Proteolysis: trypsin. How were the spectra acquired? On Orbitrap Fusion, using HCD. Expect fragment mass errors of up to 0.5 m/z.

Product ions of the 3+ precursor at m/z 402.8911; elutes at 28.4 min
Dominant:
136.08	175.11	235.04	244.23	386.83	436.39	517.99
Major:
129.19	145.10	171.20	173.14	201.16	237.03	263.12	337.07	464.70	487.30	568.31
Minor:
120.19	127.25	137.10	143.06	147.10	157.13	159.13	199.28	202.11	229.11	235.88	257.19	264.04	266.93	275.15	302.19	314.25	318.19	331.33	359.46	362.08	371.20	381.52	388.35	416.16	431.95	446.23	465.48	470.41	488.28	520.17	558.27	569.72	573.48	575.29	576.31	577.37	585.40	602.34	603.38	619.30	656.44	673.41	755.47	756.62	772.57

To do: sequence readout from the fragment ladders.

The precursor ion at m/z 402.8911 carries charge 3+, so its neutral mass is 1205.651 Da.

The y ladder begins at 19.018 (water plus a proton) and is read from the C-terminus:
y1 175.11: +156.09 = R
y2 331.33: +156.22 = R
y3 388.35: +57.02 = G
y4 487.30: +98.95 = V
y5 602.34: +115.04 = D
y6 673.41: +71.07 = A
y7 772.57: +99.16 = V
From: last y ion; to: whole peptide (MH+); difference: 434.09 = an unread stretch

Reading, N- to C-terminus: <434.09>VADVGRR (unresolved stretches are given as masses).

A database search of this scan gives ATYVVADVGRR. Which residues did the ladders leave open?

ATYV weighs 434.217, for the gap of 434.09.
Total: 1205.652 Da calculated, 1205.651 Da from the precursor.

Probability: 99%
Identified fragments:
m/z 386.83: y7 2+
m/z 136.08: immonium Y
m/z 436.39: y8 2+
m/z 517.99: y9 2+
m/z 244.23: y4 2+
m/z 175.11: y1
m/z 145.10: a2
m/z 173.14: b2
m/z 337.07: y6 2+
m/z 487.30: y4
m/z 568.31: y10 2+
m/z 673.41: y6
m/z 371.20: y3-NH3
m/z 318.19: b3-H2O
m/z 331.33: y2
m/z 772.57: y7
m/z 157.13: y1-H2O
m/z 488.28: y4 M+1
m/z 388.35: y3
m/z 602.34: y5
m/z 314.25: y2-NH3